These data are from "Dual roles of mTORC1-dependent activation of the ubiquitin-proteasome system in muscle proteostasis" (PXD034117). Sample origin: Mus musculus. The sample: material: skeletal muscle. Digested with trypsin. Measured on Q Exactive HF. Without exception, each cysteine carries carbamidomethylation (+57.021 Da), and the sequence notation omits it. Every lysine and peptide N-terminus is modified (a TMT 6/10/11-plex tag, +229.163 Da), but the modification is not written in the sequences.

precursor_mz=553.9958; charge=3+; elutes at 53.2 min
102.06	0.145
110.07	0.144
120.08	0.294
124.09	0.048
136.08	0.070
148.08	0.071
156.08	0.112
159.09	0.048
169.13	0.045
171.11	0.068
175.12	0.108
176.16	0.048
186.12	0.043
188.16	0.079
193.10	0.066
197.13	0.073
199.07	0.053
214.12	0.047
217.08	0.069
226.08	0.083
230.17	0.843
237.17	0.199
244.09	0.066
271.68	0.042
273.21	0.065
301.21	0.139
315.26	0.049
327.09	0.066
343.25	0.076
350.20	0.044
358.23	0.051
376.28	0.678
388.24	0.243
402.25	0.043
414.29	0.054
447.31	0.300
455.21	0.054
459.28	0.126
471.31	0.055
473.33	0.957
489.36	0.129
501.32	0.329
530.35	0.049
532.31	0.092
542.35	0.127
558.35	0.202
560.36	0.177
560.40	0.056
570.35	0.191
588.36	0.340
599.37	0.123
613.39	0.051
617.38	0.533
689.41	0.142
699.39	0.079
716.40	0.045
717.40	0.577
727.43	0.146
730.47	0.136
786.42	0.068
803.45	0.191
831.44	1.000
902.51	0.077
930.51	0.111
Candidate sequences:
1) ASLSENVLGSPK, firm
Mods: only the fixed ones; Chemical formula: C67[13C]8H128N16[15N]2O23; Error: +2.8 ppm; Bonds covered: 11 of 11; Precursor neutral mass: 1658.966 Da; Stretches of unproven order: none
Annotated peaks:
102.06	0.145 (Imm-E)
110.07	0.144 (none)
120.08	0.294 (none)
124.09	0.048 (none)
136.08	0.070 (none)
148.08	0.071 (none)
156.08	0.112 (none)
159.09	0.048 (none)
169.13	0.045 (none)
171.11	0.068 (internal LG)
175.12	0.108 (none)
176.16	0.048 (none)
186.12	0.043 (internal NV-CO)
188.16	0.079 (none)
193.10	0.066 (none)
197.13	0.073 (none)
199.07	0.053 (internal SE-H2O)
214.12	0.047 (internal NV)
217.08	0.069 (internal SE)
226.08	0.083 (internal EN-H2O)
230.17	0.843 (tag ion)
237.17	0.199 (y2++)
244.09	0.066 (internal EN)
271.68	0.042 (y3-H2O++)
273.21	0.065 (a1)
301.21	0.139 (b1)
315.26	0.049 (none)
327.09	0.066 (none)
343.25	0.076 (none)
350.20	0.044 (none)
358.23	0.051 (none)
376.28	0.678 (y1)
388.24	0.243 (b2)
402.25	0.043 (none)
414.29	0.054 (none)
447.31	0.300 (none)
455.21	0.054 (none)
459.28	0.126 (none)
471.31	0.055 (none)
473.33	0.957 (y2)
489.36	0.129 (none)
501.32	0.329 (b3)
530.35	0.049 (none)
532.31	0.092 (none)
542.35	0.127 (y3-H2O)
558.35	0.202 (none)
560.36	0.177 (y3)
560.40	0.056 (none)
570.35	0.191 (b4-H2O)
588.36	0.340 (b4)
599.37	0.123 (y4-H2O)
613.39	0.051 (none)
617.38	0.533 (y4)
689.41	0.142 (a5)
699.39	0.079 (b5-H2O)
716.40	0.045 (none)
717.40	0.577 (b5)
727.43	0.146 (none)
730.47	0.136 (y5)
786.42	0.068 (none)
803.45	0.191 (a6)
831.44	1.000 (b6)
902.51	0.077 (a7)
930.51	0.111 (b7)